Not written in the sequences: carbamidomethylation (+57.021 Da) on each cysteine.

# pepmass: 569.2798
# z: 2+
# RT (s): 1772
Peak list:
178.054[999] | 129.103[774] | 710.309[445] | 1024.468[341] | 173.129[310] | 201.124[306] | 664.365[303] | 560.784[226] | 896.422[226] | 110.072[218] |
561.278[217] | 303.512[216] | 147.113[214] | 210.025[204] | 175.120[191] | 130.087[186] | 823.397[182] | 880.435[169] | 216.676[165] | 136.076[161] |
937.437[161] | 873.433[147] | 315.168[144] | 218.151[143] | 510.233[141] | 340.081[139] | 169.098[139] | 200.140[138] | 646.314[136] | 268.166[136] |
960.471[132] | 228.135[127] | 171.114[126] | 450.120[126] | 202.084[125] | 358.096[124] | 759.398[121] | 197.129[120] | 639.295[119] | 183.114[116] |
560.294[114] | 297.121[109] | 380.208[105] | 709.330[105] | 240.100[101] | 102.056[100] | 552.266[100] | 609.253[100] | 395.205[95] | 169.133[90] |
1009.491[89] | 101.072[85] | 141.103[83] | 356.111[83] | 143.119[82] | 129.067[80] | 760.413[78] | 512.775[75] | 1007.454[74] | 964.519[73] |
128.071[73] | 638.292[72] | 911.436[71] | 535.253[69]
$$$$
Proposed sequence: ISNLTM[Oxidation]EDAK [confident]
Mods: oxidation on M6 | Calculated monoisotopic mass: 1136.5383 Da | Mass error: +5.9 ppm | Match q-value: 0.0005 | Observed mass: 1136.545 Da
Interpreted peaks:
- 129.103: y1-H2O+
- 710.309: y6+
- 1024.468: y9+
- 173.129: a2+
- 201.124: b2+
- 147.113: y1+
- 130.087: y1-NH3+
- 823.397: y7+
- 937.437: y8+
- 873.433: y8-CH4SO+
- 315.168: b3+
- 218.151: y2+
- 200.140: y2-H2O+
- 960.471: y9-CH4SO+
- 183.114: b2-H2O+
- 102.056: immonium E
- 609.253: y5+
- 1007.454: y9-NH3+

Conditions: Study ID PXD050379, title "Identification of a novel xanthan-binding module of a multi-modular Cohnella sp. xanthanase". In terms of species, the sample is from Cohnella sp. Recorded for this sample: strain: 56 VKM B-36720; genome: JAZDQE000000000; material: culture supernatant (secretome); extract: in-gel tryptic digest. Proteins were subjected to digestion with trypsin. Peptides were fragmented with HCD and the spectra were recorded on Q Exactive HF.